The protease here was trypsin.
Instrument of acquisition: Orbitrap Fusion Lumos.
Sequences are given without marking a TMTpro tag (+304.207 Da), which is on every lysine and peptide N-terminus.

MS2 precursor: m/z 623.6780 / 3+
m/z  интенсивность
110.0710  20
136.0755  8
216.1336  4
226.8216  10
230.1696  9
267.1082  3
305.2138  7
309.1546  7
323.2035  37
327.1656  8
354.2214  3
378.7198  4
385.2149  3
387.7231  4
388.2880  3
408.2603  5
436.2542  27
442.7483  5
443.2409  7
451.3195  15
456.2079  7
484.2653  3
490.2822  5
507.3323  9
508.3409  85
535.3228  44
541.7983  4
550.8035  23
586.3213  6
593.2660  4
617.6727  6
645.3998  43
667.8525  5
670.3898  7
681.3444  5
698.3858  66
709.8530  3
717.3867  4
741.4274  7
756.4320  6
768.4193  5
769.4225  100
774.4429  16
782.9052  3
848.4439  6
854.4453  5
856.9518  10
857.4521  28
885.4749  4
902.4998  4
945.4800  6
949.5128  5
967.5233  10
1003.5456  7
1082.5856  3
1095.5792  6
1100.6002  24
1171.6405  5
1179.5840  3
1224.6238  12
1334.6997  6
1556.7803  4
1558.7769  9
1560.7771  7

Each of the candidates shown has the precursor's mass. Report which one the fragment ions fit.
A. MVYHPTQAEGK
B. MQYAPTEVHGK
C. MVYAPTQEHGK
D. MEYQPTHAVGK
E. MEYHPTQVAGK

Answer: C

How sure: near certain
Ion assignments: y1 451.3195; y2 508.3409; y3 645.3998; y3(2+) 323.2035; y4 774.4429; y4(2+) 387.7231; y5 902.4998; y6 1003.5456; y7 1100.6002; y7(2+) 550.8035; y8 1171.6405; y8(2+) 586.3213; y9 1334.6997; y9(2+) 667.8525; y10(2+) 717.3867; b1 436.2542; b2 535.3228; b3 698.3858; b4 769.4225; b6 967.5233; b7 1095.5792; b8 1224.6238; b9(2+) 681.3444; b10(2+) 709.8530; y4-18 756.4320; y4-18(2+) 378.7198; y5-17 885.4749; y5-18(2+) 442.7483; y5-17(2+) 443.2409; y7-18 1082.5856; y7-18(2+) 541.7983; b6-18 949.5128; a1 408.2603; a2 507.3323; a3 670.3898; a4 741.4274; precursor-18(3+) 617.6727; internal EH 267.1082; internal PTQ-18 309.1546; internal PTQ 327.1656; internal PTQE 456.2079; internal PTQEH 593.2660; imm H 110.0710; imm Y 136.0755; whole tag 305.2138